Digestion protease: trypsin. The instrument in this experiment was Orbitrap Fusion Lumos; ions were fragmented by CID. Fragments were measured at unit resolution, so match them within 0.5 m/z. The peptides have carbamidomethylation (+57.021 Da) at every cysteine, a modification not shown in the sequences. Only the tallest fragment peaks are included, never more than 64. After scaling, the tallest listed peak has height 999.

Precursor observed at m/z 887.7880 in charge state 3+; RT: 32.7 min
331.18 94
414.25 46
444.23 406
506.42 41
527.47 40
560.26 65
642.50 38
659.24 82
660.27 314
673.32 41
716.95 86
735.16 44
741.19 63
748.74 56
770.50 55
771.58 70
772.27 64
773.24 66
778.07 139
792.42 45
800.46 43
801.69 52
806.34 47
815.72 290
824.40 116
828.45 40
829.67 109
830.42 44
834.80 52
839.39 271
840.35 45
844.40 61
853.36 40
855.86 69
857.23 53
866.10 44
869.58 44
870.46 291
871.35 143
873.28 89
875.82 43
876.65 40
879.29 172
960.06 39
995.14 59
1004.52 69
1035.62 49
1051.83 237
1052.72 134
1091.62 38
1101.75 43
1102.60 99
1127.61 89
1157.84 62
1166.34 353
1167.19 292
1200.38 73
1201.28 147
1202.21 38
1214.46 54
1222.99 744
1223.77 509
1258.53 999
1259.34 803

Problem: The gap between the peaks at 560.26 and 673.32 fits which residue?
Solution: With a residue mass of 113.08, leucine or isoleucine (L/I) matches the gap of 113.06.

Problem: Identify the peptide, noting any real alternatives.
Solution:
* VYSGPEHPHTAQKPQPYAITQIAQ (very high, 99%)

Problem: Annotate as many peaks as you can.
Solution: 331.18 y3 +IAQ | 560.26 y5 +TQ | 673.32 y6 +I | 1200.38 y22(2+) | 716.95 b13(2+) | 995.14 b18(2+) | 1051.83 b19(2+) +I | 1166.34 b21(2+) +TQ | 778.07 b21(3+) | 1222.99 b22(2+) +I | 815.72 b22(3+) | 1258.53 b23(2+) +A | 829.67 y15(2+) or b15(2+) | 839.39 b23(3+) or a8

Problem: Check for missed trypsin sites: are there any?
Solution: No site was missed.

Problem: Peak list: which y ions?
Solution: y3, y5, y6 and y22.

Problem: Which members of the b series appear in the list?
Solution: b13, b18, b19, b21, b22 and b23.

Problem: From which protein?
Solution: Large ribosomal subunit protein uL13 (rplM, U1G9I8), residues 124 to 147.